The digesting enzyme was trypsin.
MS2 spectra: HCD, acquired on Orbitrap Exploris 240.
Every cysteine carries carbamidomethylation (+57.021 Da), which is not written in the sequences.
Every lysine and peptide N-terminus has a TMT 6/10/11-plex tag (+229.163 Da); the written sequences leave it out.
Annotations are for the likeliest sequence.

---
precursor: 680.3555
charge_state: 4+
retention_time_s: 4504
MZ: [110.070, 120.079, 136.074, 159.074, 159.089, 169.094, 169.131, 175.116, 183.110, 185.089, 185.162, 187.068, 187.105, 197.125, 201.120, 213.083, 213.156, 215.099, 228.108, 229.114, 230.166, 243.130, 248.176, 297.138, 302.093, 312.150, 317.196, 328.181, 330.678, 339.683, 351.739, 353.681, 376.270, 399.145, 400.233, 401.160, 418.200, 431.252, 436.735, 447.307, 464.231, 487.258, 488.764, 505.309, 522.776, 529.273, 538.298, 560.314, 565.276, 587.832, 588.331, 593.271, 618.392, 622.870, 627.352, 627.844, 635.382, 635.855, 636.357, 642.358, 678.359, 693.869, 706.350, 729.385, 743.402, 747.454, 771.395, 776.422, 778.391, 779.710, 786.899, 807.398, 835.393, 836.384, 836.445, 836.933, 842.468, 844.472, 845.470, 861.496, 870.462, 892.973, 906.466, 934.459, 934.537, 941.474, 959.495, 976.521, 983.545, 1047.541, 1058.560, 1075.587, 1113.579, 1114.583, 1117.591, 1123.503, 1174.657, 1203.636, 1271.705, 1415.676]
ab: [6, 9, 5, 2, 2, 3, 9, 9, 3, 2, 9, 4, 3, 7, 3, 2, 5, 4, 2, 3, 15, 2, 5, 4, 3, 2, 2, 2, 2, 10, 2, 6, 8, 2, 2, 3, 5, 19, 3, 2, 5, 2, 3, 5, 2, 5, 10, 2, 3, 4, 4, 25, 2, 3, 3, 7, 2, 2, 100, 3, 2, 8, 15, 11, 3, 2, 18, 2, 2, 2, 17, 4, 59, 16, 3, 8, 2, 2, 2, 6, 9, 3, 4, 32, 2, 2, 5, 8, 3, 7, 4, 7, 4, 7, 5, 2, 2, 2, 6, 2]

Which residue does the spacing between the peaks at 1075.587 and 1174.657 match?
Between the peaks lies a gap of 99.070, matching valine (V), for which the residue mass is 99.068.

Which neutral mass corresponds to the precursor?
Using (m/z − 1.00728) × 4, the mass is 2717.393 Da.

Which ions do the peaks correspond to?
- internal-DA-CO, 159.07
- internal-PV-CO, 169.13
- y1, 175.12
- internal-DP-CO, 185.09
- internal-VL-CO, 185.16
- internal-DA, 187.07
- internal-VD-CO, 187.11
- internal-PV, 197.13
- internal-EV-CO, 201.12
- internal-DP, 213.08
- internal-VL, 213.16
- internal-VD, 215.10
- internal-EV, 229.11
- intact tag, 230.17
- internal-EI, 243.13
- internal-DAD, 302.09
- internal-DPV, 312.15
- b1, 317.20
- internal-LVD, 328.18
- internal-DADP, 399.15
- b2-CH4SO, 400.23
- internal-VDAD, 401.16
- y5++, 431.25
- b2, 464.23
- y6++, 488.76
- b3-CH4SO, 529.27
- y7++, 538.30
- a3, 565.28
- y8++, 587.83
- y8++ isotope, 588.33
- b3, 593.27
- y9-H2O++, 627.35
- y9-NH3++, 627.84
- y9++, 636.36
- b4-CH4SO, 642.36
- a4, 678.36
- y10++, 693.87
- b4, 706.35
- y11++, 729.39
- y4, 747.45
- b5-CH4SO, 771.40
- y12-NH3++, 778.39
- y12++, 786.90
- a5, 807.40
- b5, 835.39
- y5-NH3, 844.47
- y5-NH3 isotope, 845.47
- y5, 861.50
- b6-CH4SO, 870.46
- y14++, 892.97
- a6, 906.47
- b6, 934.46
- y6-NH3, 959.50
- y6, 976.52
- b7-CH4SO, 983.55
- b7, 1047.54
- y7-NH3, 1058.56
- y7, 1075.59
- y8, 1174.66
- y9, 1271.71

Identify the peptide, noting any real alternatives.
{"SM[Oxidation]EIEVLVDADPVVDNSQKR": "high"}

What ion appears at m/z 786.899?
What appears at m/z 786.899 is y12++, namely the last 12 residues (DADPVVDNSQKR), charge 2+.

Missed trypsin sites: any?
No cut occurred after K19, so the count is 1.